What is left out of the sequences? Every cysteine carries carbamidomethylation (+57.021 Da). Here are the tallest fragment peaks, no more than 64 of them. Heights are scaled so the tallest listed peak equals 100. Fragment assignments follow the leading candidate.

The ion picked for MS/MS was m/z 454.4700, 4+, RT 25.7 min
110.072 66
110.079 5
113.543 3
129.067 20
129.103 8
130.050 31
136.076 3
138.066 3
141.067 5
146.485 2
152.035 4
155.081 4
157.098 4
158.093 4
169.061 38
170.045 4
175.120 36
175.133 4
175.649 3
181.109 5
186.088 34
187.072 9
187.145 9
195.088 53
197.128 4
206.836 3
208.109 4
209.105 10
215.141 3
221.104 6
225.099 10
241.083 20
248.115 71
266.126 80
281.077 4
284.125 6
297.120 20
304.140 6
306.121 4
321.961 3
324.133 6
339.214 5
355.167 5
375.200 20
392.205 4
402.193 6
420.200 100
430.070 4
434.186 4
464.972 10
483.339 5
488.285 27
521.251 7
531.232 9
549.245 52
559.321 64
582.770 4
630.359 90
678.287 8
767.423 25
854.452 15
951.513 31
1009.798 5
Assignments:
175.120 y_1+ +R
375.200 y_3+ +AE
488.285 y_4+ +L
559.321 y_5+ +A
630.359 y_6+ +A
767.423 y_7+ +H
854.452 y_8+ +S
951.513 y_9+ +P
195.088 b_2+ +HG
266.126 b_3+ +A
420.200 b_5+ +PG
549.245 b_6+ +E
678.287 b_7+ +E
158.093 y_1-NH3+
248.115 b_3-H2O+
402.193 b_5-H2O+
531.232 b_6-H2O+
392.205 a_5+
521.251 a_6+
129.067 GA internal
155.081 PG internal
169.061 GE-H2O internal
181.109 HA-CO internal
186.088 GQ internal
187.072 GE internal
209.105 HA internal
225.099 SH internal
284.125 PGE internal
110.072 imm(H)
Putative peptide: HGAPGEEGQPSHAALAER with an M+1 precursor [90%]
Modifications: none | Molecular formula: C75H116N26O27 | Calculated mass: 1812.8503 Da | Matched intensity: 81% | Bonds covered: 13 of 17 | Source protein: Speckle targeted PIP5K1A-regulated poly(A) polymerase (TUT1, Q9H6E5) | Residues: 721-738 | Species: Homo sapiens | Measured neutral mass: 1813.851 Da (M+1 peak)

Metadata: Species of origin: Homo sapiens. Digestion enzyme: trypsin. The spectra were recorded with HCD fragmentation.